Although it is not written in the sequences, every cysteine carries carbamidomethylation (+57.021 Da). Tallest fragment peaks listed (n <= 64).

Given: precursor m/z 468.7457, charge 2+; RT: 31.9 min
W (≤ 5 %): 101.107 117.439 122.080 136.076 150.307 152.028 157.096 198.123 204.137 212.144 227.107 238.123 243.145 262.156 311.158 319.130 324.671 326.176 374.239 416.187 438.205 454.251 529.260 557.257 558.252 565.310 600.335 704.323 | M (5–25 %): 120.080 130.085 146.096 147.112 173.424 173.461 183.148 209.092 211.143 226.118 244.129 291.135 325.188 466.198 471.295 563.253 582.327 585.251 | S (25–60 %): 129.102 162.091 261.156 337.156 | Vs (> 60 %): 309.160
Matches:
1) [Delta:H(2)C(2)]-FYEPINK [90%]
PTMs: an acetaldehyde adduct on the N-terminus | Precursor error: +1.7 ppm | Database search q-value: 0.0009 | Protein: Glycosyltransferase, group 1 family protein (HMPREF0397_1952, D5RFG7) | Species: Fusobacterium nucleatum | Precursor neutral mass: 935.477 Da
Labelled peaks:
mz,ion
101.107,Imm-K
120.080,Imm-F
129.102,y1-H2O
130.085,y1-NH3
136.076,Imm-Y
146.096,a1
147.112,y1
183.148,int(PI-CO)
211.143,int(PI)
212.144,int(PI) M+1
243.145,y2-H2O
244.129,y2-NH3
261.156,y2
309.160,a2
325.188,int(PIN)
337.156,b2
374.239,y3
438.205,a3
466.198,b3
471.295,y4
563.253,b4
582.327,y5-H2O
600.335,y5

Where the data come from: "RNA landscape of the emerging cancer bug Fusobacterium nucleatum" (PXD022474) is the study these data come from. The sample originates from Fusobacterium nucleatum subsp. nucleatum ATCC 23726. Sample conditions: strain: ATCC 23726. Protein digestion was performed with trypsin. The instrument in this experiment was Orbitrap Fusion; ions were fragmented by HCD.